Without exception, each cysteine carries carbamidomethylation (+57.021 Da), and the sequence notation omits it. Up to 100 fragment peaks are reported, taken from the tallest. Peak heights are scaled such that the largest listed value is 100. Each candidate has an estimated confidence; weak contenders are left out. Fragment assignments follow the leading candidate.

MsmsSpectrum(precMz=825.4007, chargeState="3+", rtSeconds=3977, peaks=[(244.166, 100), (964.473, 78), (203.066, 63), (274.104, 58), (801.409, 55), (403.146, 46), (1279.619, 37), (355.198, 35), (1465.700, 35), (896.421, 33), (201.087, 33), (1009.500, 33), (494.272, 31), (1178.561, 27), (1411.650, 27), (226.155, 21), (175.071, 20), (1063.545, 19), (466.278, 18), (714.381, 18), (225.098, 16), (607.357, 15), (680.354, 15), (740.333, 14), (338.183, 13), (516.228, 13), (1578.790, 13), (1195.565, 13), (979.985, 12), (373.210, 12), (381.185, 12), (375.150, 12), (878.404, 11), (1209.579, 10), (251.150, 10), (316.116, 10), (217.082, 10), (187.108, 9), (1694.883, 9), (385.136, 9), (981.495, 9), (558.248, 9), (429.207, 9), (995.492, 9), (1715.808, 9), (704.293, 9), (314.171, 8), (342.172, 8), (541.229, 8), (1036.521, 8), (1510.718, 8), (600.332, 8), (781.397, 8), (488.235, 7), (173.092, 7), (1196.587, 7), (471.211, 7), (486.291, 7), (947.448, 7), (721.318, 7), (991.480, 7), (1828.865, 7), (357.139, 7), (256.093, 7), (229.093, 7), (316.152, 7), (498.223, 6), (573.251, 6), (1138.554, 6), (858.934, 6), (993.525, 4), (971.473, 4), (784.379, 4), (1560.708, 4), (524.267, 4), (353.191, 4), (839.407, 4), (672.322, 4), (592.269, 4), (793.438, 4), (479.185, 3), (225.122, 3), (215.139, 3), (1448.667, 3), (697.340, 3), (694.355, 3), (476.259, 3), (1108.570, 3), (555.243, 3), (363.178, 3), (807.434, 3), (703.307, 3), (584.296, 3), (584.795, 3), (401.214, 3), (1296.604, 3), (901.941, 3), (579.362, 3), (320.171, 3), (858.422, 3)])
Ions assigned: {"y2 +PK": 244.17, "y3 +E": 373.21, "y3^2": 187.11, "y4 +L": 486.29, "y5 +N": 600.33, "y6 +N": 714.38, "y7 +S": 801.41, "y7^2": 401.21, "y8 +Y": 964.47, "y9 +V": 1063.55, "y10 +D": 1178.56, "y11 +T": 1279.62, "y12 +W": 1465.70, "y13 +L": 1578.79, "y14^2 +H": 858.42, "y15^2 +S": 901.94, "y17^2 +GV": 979.99, "y18^2 +L": 1036.52, "b2 +SD": 203.07, "b3 +A": 274.10, "b4 +E": 403.15, "b5 +L": 516.23, "b6 +G": 573.25, "b7 +V": 672.32, "b9 +SH": 896.42, "b10 +L": 1009.50, "b11 +W": 1195.57, "b12 +T": 1296.60, "b13 +D": 1411.65, "b14 +V": 1510.72, "y2-H2O": 226.16, "y3-H2O": 355.20, "y6-NH3": 697.34, "y7-NH3": 784.38, "y8-NH3": 947.45, "y12-NH3": 1448.67, "y17-NH3^2": 971.47, "b3-H2O": 256.09, "b4-H2O": 385.14, "b5-H2O": 498.22, "b6-H2O": 555.24, "b9-H2O": 878.40, "b10-H2O": 991.48, "a2": 175.07, "a4": 375.15, "a5": 488.24, "a10": 981.50, "int(AE-CO)": 173.09, "int(AE)": 201.09, "int(TD)": 217.08, "int(SH)": 225.10, "int(NN)": 229.09, "int(HL)": 251.15, "int(AEL)": 314.17, "int(DAE)": 316.12, "int(TDV)": 316.15, "int(SHL-H2O)": 320.17, "int(SHL)": 338.18, "int(GVSH)": 381.19, "int(SNNL)": 429.21, "int(YSNN)": 479.19}
Possible peptides:
1) SDAELGVSHLWTDVYSNNLEPK 99%
Elemental formula: C109H164N28O38; Calculated monoisotopic mass: 2473.1761 Da; Precursor error: +1.7 ppm; Explained intensity: 79%; Cleavages seen: 19 of 21; Protein: Pyruvate dehydrogenase E1 component subunit alpha (Pdha1, Q7KVX1); Location: 402-423; Protein's organism: Drosophila melanogaster; Order not fixed by the main ion series: S1-D2, P21-K22

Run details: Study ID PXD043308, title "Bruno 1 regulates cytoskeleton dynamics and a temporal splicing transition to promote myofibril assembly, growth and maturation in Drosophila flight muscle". The sample under study is from Drosophila melanogaster. Conditions of this sample: material: flight muscle. Digestion: trypsin. Mass spectrometer Q Exactive HF, fragmentation HCD.